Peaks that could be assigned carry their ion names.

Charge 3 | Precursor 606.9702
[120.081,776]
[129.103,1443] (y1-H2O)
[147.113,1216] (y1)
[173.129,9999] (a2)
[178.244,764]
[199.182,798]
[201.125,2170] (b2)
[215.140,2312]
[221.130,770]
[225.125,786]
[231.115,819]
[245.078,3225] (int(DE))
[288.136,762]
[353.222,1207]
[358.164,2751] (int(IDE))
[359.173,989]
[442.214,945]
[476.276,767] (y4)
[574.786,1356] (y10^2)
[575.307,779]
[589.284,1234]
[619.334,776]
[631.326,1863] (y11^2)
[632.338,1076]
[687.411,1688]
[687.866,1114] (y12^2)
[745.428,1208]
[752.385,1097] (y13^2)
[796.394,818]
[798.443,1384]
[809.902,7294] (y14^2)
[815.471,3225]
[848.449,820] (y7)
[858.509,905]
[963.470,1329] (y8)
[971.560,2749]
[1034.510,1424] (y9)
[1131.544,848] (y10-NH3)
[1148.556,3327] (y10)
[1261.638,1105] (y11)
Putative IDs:
1. SIDELLNADKEDESLK | secure
Modified residues: none | Chemical formula: C76H127N19O32 | Calculated mass: 1817.8895 Da | Mass error: -0.4 ppm | Share of listed intensity explained: 62% | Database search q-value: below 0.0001

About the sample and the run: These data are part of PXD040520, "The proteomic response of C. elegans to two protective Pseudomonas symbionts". Sample from Caenorhabditis elegans. Experimental condition: material: whole body; genotype: wild type; treatment: Pseudomonas lurida MYb11; time: 12 h post L4 (young adult); medium: peptone-free medium plates. Protease for the digest: trypsin. Fragmentation: HCD; instrument: Orbitrap Fusion Lumos.